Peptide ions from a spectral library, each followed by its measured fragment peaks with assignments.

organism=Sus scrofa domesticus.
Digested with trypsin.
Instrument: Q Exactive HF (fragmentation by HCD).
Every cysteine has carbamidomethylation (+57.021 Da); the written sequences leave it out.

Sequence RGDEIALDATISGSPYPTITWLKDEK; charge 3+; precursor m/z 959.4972
• (232.075,24)
• (233.129,36) (int(PY-CO))
• (254.150,15)
• (261.124,16) (int(PY))
• (276.155,15) (y2)
• (345.159,29)
• (435.720,15) (b8++)
• (512.757,36) (b10-H2O++)
• (519.278,20) (y4)
• (521.762,25) (b10++)
• (569.300,22) (b11-H2O++)
• (571.283,21) (b5)
• (615.841,44) (y10++)
• (632.364,20) (y5)
• (642.321,45) (b6)
• (745.900,16) (y12++)
• (755.405,42) (b7)
• (779.369,17)
• (818.440,24) (y6)
• (870.432,76) (b8)
• (892.454,16)
• (919.490,37) (y7)
• (941.470,44) (b9)
• (955.523,14)
• (1007.481,15)
• (1024.507,71) (b10-H2O)
• (1042.517,73) (b10)
• (1155.602,30) (b11)
• (1227.564,24)
• (1230.675,100) (y10)
• (1299.659,16) (b13)
• (1358.695,17) (a14)
• (1368.674,25) (b14-H2O)
• (1386.688,52) (b14)
• (1397.636,30)
• (1461.634,26)
• (1490.789,64) (y12)
• (1646.805,17) (b16)
• (1721.877,20) (y15)
• (1722.876,24) (y15 isotope)
Estimated confidence: 99%

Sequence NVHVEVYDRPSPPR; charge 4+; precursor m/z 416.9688
• (136.076,32) (immonium Y)
• (175.119,13) (y1)
• (209.140,7) (int(VH-CO))
• (219.124,5)
• (237.135,10) (int(VH))
• (246.156,15)
• (247.118,6)
• (255.109,4)
• (272.171,6) (y2)
• (289.131,5)
• (292.141,12)
• (317.125,22)
• (346.187,5)
• (346.695,4) (y6-NH3++)
• (351.177,5) (b3)
• (352.201,4) (y3-NH3)
• (355.209,38) (y6++)
• (369.225,7) (y3)
• (374.181,4)
• (391.208,7)
• (412.723,54) (y7++)
• (435.199,5) (int(YDR))
• (475.231,5)
• (484.585,6) (y12+++)
• (484.919,7) (y12+++ isotope)
• (494.255,100) (y8++)
• (503.225,11)
• (520.252,9)
• (543.789,19) (y9++)
• (545.233,12)
• (553.310,26) (y5)
• (579.288,5) (b5)
• (599.307,7) (y10-H2O++)
• (608.311,10) (y10++)
• (608.811,11) (y10++ isotope)
• (619.282,7)
• (657.844,18) (y11++)
• (662.838,6)
• (663.339,7)
• (807.417,4) (y7-NH3)
Estimated confidence: 99%